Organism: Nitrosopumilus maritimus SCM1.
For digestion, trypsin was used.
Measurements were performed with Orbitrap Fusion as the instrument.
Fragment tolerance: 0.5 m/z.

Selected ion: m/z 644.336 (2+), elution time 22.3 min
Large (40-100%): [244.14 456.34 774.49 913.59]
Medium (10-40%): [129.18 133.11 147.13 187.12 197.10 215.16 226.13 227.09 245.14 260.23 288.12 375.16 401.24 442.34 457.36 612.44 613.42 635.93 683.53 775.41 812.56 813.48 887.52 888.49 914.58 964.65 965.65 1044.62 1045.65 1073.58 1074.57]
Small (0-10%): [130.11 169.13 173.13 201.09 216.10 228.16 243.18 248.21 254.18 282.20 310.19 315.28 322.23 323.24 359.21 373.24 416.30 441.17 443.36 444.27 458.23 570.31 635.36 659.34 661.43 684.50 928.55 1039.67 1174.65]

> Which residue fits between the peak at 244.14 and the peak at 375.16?
gap=131.02; residue=methionine (M); residue mass=131.04

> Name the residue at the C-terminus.
The residue is lysine (K).

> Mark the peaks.
129.18 y1-H2O | 147.13 y1 | 226.13 b2-H2O | 243.18 y2-NH3 | 244.14 b2 | 260.23 y2 | 359.21 y3 | 375.16 b3 | 456.34 y4 | 612.44 y6 | 613.42 y6 isotope | 635.36 precursor-H2O++ | 659.34 b6-NH3 | 683.53 y7 | 684.50 y7 isotope | 812.56 y8 | 813.48 y8 isotope | 913.59 y9 | 914.58 y9 isotope | 1044.62 y10 | 1045.65 y10 isotope

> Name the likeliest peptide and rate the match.
DQMTEAGVPVLK, almost certain

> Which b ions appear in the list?
b2 and b3.